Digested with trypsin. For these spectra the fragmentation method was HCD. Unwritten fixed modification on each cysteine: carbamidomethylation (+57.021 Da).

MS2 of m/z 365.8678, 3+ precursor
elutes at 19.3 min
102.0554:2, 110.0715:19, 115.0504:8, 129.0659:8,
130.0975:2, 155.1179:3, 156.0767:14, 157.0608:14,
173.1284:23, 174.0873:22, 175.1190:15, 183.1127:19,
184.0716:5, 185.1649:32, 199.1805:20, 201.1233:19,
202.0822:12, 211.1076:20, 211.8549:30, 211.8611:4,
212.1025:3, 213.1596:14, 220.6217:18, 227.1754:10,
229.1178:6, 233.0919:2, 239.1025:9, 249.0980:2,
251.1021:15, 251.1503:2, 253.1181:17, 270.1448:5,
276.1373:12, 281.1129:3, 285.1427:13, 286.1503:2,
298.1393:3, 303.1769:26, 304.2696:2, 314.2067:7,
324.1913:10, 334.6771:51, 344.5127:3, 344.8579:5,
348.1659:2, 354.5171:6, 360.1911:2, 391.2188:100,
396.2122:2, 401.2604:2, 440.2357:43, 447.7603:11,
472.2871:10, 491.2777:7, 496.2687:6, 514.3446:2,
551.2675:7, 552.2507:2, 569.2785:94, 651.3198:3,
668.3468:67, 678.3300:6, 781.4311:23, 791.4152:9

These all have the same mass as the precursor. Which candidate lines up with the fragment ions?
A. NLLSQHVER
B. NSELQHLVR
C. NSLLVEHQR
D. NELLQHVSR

Best fit: C

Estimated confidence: high
Annotated peaks: y1 at 175.1190 | y2 at 303.1769 | y3 at 440.2357 | y3²⁺ at 220.6217 | y4 at 569.2785 | y4²⁺ at 285.1427 | y5 at 668.3468 | y5²⁺ at 334.6771 | y6 at 781.4311 | y6²⁺ at 391.2188 | y7²⁺ at 447.7603 | y8²⁺ at 491.2777 | b2 at 202.0822 | y2-NH3 at 286.1503 | y4-H2O at 551.2675 | y4-NH3 at 552.2507 | y4-H2O²⁺ at 276.1373 | y5-NH3 at 651.3198 | b2-H2O at 184.0716 | b3-NH3 at 298.1393 | a2 at 174.0873 | parent-NH3³⁺ at 360.1911 | int. SL-CO at 173.1284 | int. SL-H2O at 183.1127 | int. LV-CO at 185.1649 | int. LL-CO at 199.1805 | int. SL at 201.1233 | int. VE-H2O at 211.1076 | int. LV at 213.1596 | int. LL at 227.1754 | int. VE at 229.1178 | int. SLL at 314.2067 | E immonium at 102.0554 | H immonium at 110.0715